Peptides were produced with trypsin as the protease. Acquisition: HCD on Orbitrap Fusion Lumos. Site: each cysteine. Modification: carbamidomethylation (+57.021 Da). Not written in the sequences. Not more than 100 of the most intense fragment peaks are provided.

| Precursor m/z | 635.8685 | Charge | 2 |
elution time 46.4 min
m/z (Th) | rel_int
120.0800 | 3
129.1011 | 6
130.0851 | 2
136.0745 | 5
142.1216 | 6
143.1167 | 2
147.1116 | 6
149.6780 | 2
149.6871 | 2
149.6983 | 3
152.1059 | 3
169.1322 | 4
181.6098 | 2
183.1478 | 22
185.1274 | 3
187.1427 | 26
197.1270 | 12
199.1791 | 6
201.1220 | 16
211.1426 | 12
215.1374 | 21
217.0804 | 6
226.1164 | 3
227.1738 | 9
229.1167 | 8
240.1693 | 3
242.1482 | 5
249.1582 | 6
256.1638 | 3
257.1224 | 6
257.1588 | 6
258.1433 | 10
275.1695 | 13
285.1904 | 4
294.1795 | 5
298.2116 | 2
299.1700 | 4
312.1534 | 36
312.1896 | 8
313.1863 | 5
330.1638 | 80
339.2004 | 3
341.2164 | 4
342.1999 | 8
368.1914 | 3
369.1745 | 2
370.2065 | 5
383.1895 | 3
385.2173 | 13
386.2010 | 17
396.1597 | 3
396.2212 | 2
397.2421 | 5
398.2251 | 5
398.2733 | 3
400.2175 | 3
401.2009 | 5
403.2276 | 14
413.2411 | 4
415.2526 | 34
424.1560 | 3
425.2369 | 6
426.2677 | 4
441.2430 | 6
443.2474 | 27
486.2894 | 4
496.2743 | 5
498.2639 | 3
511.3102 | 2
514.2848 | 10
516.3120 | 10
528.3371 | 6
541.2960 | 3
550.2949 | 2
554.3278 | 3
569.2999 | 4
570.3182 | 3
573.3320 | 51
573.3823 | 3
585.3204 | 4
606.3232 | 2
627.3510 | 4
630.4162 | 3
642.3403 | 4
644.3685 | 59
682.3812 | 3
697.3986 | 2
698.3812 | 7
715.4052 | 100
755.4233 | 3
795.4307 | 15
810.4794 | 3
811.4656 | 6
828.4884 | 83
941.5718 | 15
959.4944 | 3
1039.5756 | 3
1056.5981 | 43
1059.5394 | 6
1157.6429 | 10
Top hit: LTDILAAGLQQK [99%]
Modifications: none
Precursor error: -5.4 ppm
Share of listed intensity explained: 77%
Peak assignments: 715.4052 y7; 828.4884 y8; 330.1638 b3; 644.3685 y6; 573.3320 y5; 1056.5981 y10; 312.1534 b3-H2O; 415.2526 a4; 443.2474 b4; 187.1427 a2; 215.1374 b2; 386.2010 y3-NH3; 201.1220 DI-CO internal; 941.5718 y9; 403.2276 y3; 385.2173 y3-H2O; 275.1695 y2; 197.1270 b2-H2O; 258.1433 y2-NH3; 516.3120 y4; 1157.6429 y11; 227.1738 IL internal; 342.1999 DIL internal; 229.1167 DI internal; 698.3812 y7-NH3; 147.1116 y1; 257.1588 y2-H2O; 257.1224 QQ internal; 811.4656 y8-NH3; 129.1011 y1-H2O; 217.0804 TD internal; 425.2369 b4-H2O; 199.1791 IL-CO internal; 313.1863 LAAG internal; 370.2065 LQQ internal; 242.1482 LQ internal; 299.1700 GLQ internal; 627.3510 precursor-NH3 2+; 1039.5756 y10-NH3; 570.3182 y11-H2O 2+; 185.1274 LA internal; 755.4233 b8; 256.1638 LAA internal; 130.0851 y1-NH3; 298.2116 ILA internal